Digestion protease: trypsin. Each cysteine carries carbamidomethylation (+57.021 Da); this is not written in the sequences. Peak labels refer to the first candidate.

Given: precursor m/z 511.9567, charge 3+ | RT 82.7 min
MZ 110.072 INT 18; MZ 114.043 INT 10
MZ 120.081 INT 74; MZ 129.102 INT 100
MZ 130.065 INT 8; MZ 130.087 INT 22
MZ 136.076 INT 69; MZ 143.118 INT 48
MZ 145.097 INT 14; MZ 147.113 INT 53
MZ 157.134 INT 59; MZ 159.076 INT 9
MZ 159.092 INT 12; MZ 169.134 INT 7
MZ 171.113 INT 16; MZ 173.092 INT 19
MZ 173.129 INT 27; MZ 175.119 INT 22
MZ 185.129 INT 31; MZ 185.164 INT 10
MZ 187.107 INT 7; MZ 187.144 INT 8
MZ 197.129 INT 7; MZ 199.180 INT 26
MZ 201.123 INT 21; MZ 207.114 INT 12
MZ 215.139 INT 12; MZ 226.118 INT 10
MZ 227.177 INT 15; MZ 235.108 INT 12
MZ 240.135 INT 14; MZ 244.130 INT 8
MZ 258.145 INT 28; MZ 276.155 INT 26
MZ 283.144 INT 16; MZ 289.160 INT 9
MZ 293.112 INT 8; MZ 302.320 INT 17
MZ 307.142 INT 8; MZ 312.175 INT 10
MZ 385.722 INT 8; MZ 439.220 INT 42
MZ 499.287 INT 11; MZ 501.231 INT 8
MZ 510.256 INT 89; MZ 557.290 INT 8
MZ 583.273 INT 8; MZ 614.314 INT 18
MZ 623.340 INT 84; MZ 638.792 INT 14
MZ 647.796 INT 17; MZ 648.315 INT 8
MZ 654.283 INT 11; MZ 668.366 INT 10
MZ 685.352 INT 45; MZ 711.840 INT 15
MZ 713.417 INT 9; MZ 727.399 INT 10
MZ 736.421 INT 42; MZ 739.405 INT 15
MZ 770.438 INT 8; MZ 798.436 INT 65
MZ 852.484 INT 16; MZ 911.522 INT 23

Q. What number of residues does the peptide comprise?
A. It contains 14 residues.

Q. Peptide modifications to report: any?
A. Modifications to report: none.

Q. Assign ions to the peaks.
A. [(147.113, "y1"), (276.155, "y2"), (439.220, "y3"), (510.256, "y4"), (623.340, "y5"), (312.175, "y5²⁺"), (736.421, "y6"), (185.129, "b2"), (557.290, "b5"), (685.352, "b7"), (798.436, "b8"), (911.522, "b9"), (129.102, "y1-H2O"), (130.087, "y1-NH3"), (258.145, "y2-H2O"), (157.134, "a2"), (770.438, "a8"), (143.118, "int(GL-CO)"), (171.113, "int(GL)"), (199.180, "int(LL-CO)"), (207.114, "int(AY-CO)"), (227.177, "int(LL)"), (235.108, "int(AY)"), (244.130, "int(DK)"), (293.112, "int(YE)"), (136.076, "Y immonium")]

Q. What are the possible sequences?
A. ALDKEAGLLLAYEK
Confidence: near certain, 98%